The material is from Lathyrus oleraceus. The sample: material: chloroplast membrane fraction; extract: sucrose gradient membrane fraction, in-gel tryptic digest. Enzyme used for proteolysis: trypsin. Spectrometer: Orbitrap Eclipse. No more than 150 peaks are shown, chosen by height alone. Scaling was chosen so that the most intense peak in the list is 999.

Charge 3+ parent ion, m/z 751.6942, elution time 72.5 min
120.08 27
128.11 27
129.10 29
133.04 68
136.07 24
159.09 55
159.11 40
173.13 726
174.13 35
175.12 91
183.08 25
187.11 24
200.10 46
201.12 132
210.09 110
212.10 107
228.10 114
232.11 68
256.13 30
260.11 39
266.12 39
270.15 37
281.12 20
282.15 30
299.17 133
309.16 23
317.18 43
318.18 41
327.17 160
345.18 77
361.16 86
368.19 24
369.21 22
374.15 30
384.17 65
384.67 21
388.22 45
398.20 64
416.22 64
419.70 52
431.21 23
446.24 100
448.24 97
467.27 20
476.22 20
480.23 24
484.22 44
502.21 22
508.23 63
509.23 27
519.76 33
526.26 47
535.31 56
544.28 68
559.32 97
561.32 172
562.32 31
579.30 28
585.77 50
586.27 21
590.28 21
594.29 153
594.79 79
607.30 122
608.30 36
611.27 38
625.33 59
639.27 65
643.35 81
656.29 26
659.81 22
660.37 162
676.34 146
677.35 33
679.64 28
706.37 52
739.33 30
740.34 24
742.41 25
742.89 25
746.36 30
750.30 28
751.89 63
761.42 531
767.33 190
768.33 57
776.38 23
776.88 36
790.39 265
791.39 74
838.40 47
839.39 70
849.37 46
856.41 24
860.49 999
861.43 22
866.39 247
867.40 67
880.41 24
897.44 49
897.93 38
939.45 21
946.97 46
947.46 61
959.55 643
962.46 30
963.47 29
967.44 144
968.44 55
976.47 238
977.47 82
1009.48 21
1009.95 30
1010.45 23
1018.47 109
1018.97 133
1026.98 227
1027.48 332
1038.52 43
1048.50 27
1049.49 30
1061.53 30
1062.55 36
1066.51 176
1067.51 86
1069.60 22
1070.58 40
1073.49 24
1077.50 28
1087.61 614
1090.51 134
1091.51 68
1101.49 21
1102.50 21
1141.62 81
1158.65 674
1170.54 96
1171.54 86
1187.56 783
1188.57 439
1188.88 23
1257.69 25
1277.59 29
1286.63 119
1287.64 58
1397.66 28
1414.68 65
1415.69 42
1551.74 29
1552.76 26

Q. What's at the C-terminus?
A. Arginine (R).

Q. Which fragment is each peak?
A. y1 175.12; y3 448.24; y4 561.32; y5 676.34; y6 790.39; y7 976.47; y8 1090.51; y9 1187.56; y9++ 594.29; y10 1286.63; y11 1414.68; y12 1551.74; y12++ 776.38; y14++ 897.44; y15++ 946.97; y16++ 1026.98; b2 201.12; b3 361.16; b7 839.39; b8 967.44; b8++ 484.22; b9 1066.51; y3-NH3 431.21; y7-NH3++ 480.23; y8-NH3 1073.49; y9-NH3 1170.54; y9-NH3++ 585.77; y11-NH3 1397.66; y16-NH3++ 1018.47; b9-H2O 1048.50; b9-NH3 1049.49; a2 173.13; a8 939.45; a9 1038.52; internal C(+57.02)VN 374.15; internal C(+57.02)VNQ 502.21; internal PNWNDI 740.34; immonium C(cam) 133.04; immonium W 159.09; a2 isotope 174.13; y9-NH3++ isotope 586.27; y9++ isotope 594.79; y5 isotope 677.35; y12++ isotope 776.88; y6 isotope 791.39; y15++ isotope 947.46; b8 isotope 968.44; y7 isotope 977.47; y16-NH3++ isotope 1018.97; y16++ isotope 1027.48; b9 isotope 1067.51; y8 isotope 1091.51; y9-NH3 isotope 1171.54; y9 isotope 1188.57; y10 isotope 1287.64; y11 isotope 1415.69

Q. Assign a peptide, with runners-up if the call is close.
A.
- TVC(+57.02)VNQHQVPNWNDIC(+57.02)LR | secure

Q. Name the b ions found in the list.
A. b2, b3, b7, b8 and b9.

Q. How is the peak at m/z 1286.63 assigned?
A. m/z 1286.63: y10, the last 10 residues (VPNWNDICLR), charge 1+.

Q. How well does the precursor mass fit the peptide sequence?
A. Calc. m/z 751.6932, error +1.3 ppm.

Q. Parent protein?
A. Thionin-like protein (KIW84_075611, A0A9D4VUF7, Pisum sativum), residues 94 to 111.